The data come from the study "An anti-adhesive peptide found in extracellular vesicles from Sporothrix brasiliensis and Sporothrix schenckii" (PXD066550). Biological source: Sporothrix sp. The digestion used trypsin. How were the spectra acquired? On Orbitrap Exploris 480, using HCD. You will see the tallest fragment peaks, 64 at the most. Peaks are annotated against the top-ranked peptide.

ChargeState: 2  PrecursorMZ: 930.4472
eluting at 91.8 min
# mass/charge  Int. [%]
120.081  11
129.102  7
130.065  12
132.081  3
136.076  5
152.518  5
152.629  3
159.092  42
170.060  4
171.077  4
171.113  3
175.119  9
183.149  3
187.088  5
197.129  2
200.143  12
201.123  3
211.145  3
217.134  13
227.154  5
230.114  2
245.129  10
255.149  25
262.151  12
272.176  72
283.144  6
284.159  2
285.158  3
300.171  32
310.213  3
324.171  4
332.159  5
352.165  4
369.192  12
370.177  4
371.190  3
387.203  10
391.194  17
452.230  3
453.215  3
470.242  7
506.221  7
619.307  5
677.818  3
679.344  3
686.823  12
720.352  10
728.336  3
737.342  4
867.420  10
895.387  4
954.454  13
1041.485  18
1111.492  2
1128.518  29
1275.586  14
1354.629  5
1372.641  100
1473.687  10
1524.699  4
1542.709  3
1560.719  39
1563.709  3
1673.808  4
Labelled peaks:
1372.641 → y12+
272.176 → a2+
159.092 → Imm-W
1560.719 → y14+
300.171 → b2+
1128.518 → y10+
1041.485 → y9+
391.194 → y3+
1275.586 → y11+
217.134 → int. PF-CO
954.454 → y8+
262.151 → y2+
686.823 → y12++
369.192 → b3-H2O+
120.081 → Imm-F
387.203 → b3+
867.420 → y7+
720.352 → y6+
1473.687 → y13+
245.129 → int. PF
175.119 → y1+
506.221 → y4+
470.242 → b4-H2O+
1354.629 → y12-H2O+
332.159 → int. PFS
619.307 → y5+
737.342 → y13++
1673.808 → y15+
677.818 → y12-H2O++
728.336 → y13-H2O++
1542.709 → y14-H2O+
201.123 → int. LS
1111.492 → y10-NH3+
Peptide: WLSTPFSSSFTLDESR
Confidence: near certain
Not ruled out: none found
Modifications: none
Precursor error: +3.3 ppm
Share of listed intensity explained: 78%
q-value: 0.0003
From protein: Uncharacterized protein (SEUCBS140593_001278, A0ABP0AXB4)
Location: 105-120
Neutral mass: 1858.880 Da
Order not fixed by the main ion series: none